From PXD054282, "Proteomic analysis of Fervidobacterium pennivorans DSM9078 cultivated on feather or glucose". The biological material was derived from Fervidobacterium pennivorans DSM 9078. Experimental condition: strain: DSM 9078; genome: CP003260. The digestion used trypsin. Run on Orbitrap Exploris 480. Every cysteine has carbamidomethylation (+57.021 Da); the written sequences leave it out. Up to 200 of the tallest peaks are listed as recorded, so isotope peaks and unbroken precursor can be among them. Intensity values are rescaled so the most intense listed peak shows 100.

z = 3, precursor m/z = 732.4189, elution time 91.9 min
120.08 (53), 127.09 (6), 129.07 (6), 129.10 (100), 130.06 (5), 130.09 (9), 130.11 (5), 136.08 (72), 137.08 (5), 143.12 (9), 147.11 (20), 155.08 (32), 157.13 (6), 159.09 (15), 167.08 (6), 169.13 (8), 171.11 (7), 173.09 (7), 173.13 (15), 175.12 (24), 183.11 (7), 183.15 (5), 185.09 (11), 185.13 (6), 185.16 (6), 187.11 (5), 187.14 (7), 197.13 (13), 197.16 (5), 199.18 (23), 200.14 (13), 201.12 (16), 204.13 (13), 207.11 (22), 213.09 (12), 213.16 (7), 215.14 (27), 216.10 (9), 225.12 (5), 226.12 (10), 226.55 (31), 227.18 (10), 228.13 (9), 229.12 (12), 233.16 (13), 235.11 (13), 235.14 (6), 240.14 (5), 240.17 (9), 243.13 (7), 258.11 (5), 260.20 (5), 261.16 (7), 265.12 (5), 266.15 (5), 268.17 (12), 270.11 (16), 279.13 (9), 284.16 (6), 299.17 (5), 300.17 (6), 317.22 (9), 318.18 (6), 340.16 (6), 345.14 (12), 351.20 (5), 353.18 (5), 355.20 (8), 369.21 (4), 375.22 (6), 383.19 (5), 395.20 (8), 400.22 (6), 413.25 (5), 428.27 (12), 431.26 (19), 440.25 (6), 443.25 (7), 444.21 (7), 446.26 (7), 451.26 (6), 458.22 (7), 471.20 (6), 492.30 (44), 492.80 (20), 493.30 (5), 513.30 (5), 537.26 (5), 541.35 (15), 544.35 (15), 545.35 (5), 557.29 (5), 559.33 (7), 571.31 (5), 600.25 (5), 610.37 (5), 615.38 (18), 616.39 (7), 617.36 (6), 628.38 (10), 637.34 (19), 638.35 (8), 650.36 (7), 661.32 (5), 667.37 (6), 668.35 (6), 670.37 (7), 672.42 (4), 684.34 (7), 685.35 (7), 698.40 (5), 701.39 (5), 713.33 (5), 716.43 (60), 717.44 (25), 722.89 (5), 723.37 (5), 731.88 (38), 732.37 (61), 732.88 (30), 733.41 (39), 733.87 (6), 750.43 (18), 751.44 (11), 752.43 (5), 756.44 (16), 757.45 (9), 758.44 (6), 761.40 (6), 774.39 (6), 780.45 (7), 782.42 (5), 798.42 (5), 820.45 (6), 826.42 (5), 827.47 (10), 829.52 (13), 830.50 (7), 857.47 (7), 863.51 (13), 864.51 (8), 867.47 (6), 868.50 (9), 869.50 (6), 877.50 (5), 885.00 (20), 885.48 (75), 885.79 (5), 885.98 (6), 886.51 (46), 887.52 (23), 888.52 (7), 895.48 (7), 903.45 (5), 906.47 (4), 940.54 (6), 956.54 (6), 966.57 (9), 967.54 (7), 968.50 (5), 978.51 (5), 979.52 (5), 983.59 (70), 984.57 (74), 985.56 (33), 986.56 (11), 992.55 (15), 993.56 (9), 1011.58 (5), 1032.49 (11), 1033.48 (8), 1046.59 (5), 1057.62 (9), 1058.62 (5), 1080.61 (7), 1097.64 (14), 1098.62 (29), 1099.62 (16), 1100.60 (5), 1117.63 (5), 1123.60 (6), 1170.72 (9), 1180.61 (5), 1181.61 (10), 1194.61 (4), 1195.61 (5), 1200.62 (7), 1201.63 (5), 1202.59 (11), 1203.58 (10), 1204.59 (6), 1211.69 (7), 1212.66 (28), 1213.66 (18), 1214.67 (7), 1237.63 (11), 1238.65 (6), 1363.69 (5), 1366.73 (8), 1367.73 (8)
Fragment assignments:
ion	m/z
y1	147.11
y2	204.13
y3	317.22
y4	431.26
y5	544.35
y6	615.38
y7	716.43
y8	829.52
y10	983.59
y10++	492.30
y11	1098.62
y12	1211.69
b3	428.27
b4	541.35
b5	628.38
b6	756.44
b7	885.48
b7++	443.25
b9	1097.64
b10	1212.66
b12	1366.73
y1-H2O	129.10
y1-NH3	130.09
y2-NH3	187.11
y4-H2O	413.25
y10-NH3	966.57
b5-H2O	610.37
b7-H2O	867.47
b9-NH3	1080.61
b14-NH3++	782.42
int PGI	268.17
int DPG	270.11
int ALN	299.17
int SQE	345.14
int PGIT	369.21
int IDPG	383.19
int TALN	400.22
int PGITA	440.25
int SQEV	444.21
int LSQE	458.22
immonium W	159.09
y1-H2O iso1	130.11
y10++ iso1	492.80
y10++ iso2	493.30
y6 iso1	616.39
y7 iso1	717.44
b6 iso1	757.45
y11 iso1	1099.62
b10 iso1	1213.66
b10 iso2	1214.67
b12 iso1	1367.73
Sequence: KWLLSQEVIDPGITALNLGK (99%)
Modifications: none
Formula: C101H167N25O29
Calculated mass: 2194.2362 Da
Mass error: -0.6 ppm
Protein: ABC-type dipeptide transport system, periplasmic component (Ferpe_1462, H9UDD8)
Protein positions: 183-202
Stretches of unproven order: K1-L3, P11-G12